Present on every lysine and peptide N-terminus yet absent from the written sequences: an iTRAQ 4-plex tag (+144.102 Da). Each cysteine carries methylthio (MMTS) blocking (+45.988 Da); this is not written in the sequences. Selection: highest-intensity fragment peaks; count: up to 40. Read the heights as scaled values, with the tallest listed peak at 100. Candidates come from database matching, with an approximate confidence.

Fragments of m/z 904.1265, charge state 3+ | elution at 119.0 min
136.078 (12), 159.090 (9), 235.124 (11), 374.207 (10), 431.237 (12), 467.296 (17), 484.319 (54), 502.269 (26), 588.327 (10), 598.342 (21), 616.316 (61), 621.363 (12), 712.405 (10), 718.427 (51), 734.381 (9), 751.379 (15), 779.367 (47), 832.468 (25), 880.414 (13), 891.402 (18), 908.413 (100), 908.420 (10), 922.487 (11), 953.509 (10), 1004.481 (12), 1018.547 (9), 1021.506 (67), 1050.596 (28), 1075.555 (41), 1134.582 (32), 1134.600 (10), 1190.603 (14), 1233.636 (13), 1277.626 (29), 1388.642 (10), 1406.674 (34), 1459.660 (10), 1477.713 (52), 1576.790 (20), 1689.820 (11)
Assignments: imm Y (136.078), imm W (159.090), b3+ (431.237), y4-NH3+ (467.296), y4+ (484.319), b4+ (502.269), b5+ (616.316), y6+ (718.427), a6+ (751.379), b6+ (779.367), y7+ (832.468), b7-NH3+ (891.402), b7+ (908.420), b8-NH3+ (1004.481), y8+ (1018.547), b8+ (1021.506), b9+ (1134.600), y10+ (1190.603), b10+ (1233.636), y11+ (1277.626), y12+ (1406.674), y13+ (1477.713), y14+ (1576.790)
Suggested sequence: QTGANYELLVAESDGWNPHPIVR, firm
Modified residues: only the fixed ones; Molecular formula: C118[13C]3H184N33[15N]O37; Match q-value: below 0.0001; From protein: Tol-Pal system protein TolB (tolB, B7J3G8); Location: 169-191; Taxon: Acidithiobacillus ferrooxidans; Measured neutral mass: 2709.358 Da; Order not shown by the fragments: Q1-G3, D14-G15, P18-H19, P20-R23

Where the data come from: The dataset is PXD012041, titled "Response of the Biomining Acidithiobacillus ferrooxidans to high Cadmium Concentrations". The sample derives from Acidithiobacillus ferrooxidans ATCC 53993. Recorded for this sample: strain: ATCC 53993; material: cells; itraq mix: control (114), adapted to 100 mM CdSO4 (115), 60 min shock in 75 mM CdSO4 (116). The protease here was trypsin. Data were collected on TripleTOF 5600.